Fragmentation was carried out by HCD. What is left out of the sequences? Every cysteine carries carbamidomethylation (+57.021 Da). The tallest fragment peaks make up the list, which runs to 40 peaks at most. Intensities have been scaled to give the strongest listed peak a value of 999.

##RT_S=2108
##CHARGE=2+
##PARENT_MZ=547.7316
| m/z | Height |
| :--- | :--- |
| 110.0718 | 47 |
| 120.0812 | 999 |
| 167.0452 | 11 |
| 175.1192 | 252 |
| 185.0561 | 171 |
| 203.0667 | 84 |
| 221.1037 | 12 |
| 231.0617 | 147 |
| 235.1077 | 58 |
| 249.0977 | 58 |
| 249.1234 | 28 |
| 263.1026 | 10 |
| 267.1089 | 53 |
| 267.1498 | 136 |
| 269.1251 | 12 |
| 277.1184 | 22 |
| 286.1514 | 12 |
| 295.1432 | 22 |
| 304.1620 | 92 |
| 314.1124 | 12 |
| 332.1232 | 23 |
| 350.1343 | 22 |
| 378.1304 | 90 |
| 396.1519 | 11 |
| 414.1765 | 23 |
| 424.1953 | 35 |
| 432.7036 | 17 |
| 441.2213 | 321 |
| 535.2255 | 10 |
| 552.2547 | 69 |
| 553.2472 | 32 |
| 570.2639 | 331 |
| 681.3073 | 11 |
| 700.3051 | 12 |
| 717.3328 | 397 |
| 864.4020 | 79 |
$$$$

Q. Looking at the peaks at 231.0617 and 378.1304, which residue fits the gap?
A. With a residue mass of 147.0684, phenylalanine (F) matches the gap of 147.0687.

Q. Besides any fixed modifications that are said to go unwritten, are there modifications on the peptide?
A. None to report.

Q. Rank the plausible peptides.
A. DDFFEHER (prob. 99%)

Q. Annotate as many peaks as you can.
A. 110.07 -> Imm-H, 120.08 -> Imm-F, 175.12 -> y1, 203.07 -> a2, 231.06 -> b2, 235.11 -> int DF-CO, 249.10 -> int EH-H2O, 249.12 -> int FE-CO, 263.10 -> int DF, 267.11 -> int EH, 267.15 -> int FF-CO, 277.12 -> int FE, 286.15 -> y2-H2O, 295.14 -> int FF, 304.16 -> y2, 350.13 -> a3, 378.13 -> b3, 396.15 -> b6^2, 414.18 -> int FEH, 424.20 -> y3-NH3, 432.70 -> y6^2, 441.22 -> y3, 552.25 -> y4-H2O, 570.26 -> y4, 700.31 -> y5-NH3, 717.33 -> y5, 864.40 -> y6

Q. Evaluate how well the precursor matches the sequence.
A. Theoretical m/z = 547.7305, thus error = +2.0 ppm.

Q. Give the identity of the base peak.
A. The ion Imm-F accounts for m/z 120.0812: the immonium ion of phenylalanine.